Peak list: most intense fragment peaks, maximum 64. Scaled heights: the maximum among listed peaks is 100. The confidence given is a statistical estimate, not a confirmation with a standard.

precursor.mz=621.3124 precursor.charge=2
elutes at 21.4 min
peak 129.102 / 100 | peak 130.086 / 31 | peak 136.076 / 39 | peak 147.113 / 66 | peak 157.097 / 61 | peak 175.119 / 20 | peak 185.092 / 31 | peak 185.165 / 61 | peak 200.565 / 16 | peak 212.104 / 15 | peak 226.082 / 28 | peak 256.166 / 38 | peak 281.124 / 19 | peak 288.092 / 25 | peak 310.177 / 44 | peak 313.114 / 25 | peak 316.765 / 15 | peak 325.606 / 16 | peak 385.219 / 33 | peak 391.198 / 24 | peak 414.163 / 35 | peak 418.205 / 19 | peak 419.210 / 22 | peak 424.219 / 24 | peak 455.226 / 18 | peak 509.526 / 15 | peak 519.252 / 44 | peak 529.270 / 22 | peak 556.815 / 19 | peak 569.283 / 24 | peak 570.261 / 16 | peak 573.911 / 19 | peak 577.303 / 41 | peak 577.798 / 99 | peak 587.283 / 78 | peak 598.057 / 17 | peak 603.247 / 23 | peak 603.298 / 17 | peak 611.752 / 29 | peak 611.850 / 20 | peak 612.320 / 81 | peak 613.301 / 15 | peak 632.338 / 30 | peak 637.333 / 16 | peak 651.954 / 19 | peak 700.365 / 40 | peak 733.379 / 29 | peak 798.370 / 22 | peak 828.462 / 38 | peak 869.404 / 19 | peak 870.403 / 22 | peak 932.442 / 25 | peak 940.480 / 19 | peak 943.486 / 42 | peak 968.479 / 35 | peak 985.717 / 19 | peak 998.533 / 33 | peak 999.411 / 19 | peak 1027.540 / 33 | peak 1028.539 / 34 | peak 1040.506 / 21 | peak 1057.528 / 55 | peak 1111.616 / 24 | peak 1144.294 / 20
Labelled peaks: 147.113 = y1, 310.177 = y2, 424.219 = y3, 587.283 = y4, 700.365 = y5, 828.462 = y6, 943.486 = y7, 1057.528 = y8, 529.270 = y8++, 577.798 = y9++, 185.092 = b2, 414.163 = b4, 932.442 = b8, 129.102 = y1-H2O, 130.086 = y1-NH3, 570.261 = y4-NH3, 1040.506 = y8-NH3, 569.283 = y9-NH3++, 281.124 = b3-H2O, 637.333 = b6-H2O, 157.097 = a2, 212.104 = int(PN), 391.198 = int(IYN), 455.226 = int(PNDK), 136.076 = imm Y
Peptide call: SPNDKIYNYK (99%)
Mods: none
Theoretical neutral mass: 1240.6088 Da
Precursor error: +1.2 ppm
Bond coverage: 9 of 9
Protein: Two component regulator three Y domain protein (Fjoh_0602, A5FMD2)
Measured neutral mass: 1240.610 Da
Cleavage: one end was not made by the enzyme

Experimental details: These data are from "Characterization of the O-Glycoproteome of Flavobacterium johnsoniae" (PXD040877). Origin (species): Flavobacterium johnsoniae UW101. Conditions of this sample: strain: UW101; extract: SDS-PAGE gel bands, trypsin digest. The peptides result from digestion with trypsin. The peptides were measured on Orbitrap Fusion Lumos.